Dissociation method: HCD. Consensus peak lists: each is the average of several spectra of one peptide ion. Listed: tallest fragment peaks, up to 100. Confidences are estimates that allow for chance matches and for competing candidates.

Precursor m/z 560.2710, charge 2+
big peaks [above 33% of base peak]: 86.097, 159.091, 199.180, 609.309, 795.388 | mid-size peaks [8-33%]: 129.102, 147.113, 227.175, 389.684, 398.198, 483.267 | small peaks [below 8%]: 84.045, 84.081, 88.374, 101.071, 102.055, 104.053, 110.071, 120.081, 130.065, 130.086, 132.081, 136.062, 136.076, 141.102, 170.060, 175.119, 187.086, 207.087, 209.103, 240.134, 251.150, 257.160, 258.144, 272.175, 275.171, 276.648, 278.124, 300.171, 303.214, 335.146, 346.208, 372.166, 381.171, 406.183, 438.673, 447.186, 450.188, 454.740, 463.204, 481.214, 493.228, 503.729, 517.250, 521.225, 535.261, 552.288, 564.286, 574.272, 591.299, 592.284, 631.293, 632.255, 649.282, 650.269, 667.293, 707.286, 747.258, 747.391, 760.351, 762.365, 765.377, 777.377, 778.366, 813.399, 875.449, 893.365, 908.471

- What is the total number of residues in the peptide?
  The peptide is 9 residues long.

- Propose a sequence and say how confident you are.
  LLWGS(ph)HAQK
Certainty: 0.99
Also possible: none found

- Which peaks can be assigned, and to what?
  84.045: imm Q-NH3, 84.081: imm K-NH3, 86.097: imm L/I, 101.071: imm Q, 110.071: imm H, 129.102: y1-H2O, 130.086: y1-NH3, 147.113: y1, 159.091: imm W, 199.180: a2, 209.103: internal-HA, 227.175: b2, 257.160: y2-H2O, 258.144: y2-NH3, 272.175: internal-LW-CO, 275.171: y2, 276.648: y5-H3PO4²⁺, 300.171: internal-LW, 346.208: y3, 398.198: y7-H3PO4²⁺, 438.673: y7-NH3²⁺, 447.186: y7²⁺, 454.740: y8-H3PO4²⁺, 483.267: y4, 503.729: y8²⁺, 552.288: y5-H3PO4, 609.309: y6-H3PO4, 632.255: y5-H2O, 650.269: y5, 707.286: y6, 747.391: b7-H3PO4, 795.388: y7-H3PO4, 875.449: b8-H3PO4, 893.365: y7, 908.471: y8-H3PO4

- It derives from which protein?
  Uracil-DNA glycosylase (ung, P12295), residues 162 to 170.

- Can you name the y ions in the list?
  y1, y2, y3, y4, y5, y6, y7 and y8.